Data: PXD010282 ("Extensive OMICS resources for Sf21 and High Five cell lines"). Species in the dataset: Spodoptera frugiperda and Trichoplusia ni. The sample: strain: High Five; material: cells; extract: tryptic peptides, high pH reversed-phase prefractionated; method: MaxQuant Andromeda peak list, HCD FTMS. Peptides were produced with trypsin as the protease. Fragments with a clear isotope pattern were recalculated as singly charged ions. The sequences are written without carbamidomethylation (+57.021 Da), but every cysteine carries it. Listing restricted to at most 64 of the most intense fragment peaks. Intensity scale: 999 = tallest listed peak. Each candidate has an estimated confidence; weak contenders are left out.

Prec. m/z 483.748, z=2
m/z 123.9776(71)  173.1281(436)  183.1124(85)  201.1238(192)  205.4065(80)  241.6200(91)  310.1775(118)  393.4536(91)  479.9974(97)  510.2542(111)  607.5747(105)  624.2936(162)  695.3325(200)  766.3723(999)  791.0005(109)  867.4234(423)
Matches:
1) VTAANAEYK [99%]
PTMs: none; Formula: C42H67N11O15; Theoretical neutral mass: 965.4818 Da; Bond coverage: 6 of 8; Observed mass: 965.481 Da; Stretches of unproven order: A6-E7, Y8-K9
Annotated peaks: y2 at 310.18 | y4 at 510.25 | y5 at 624.29 | y6 at 695.33 | y7 at 766.37 | y8 at 867.42 | b2 at 201.12 | b2-H2O at 183.11 | a2 at 173.13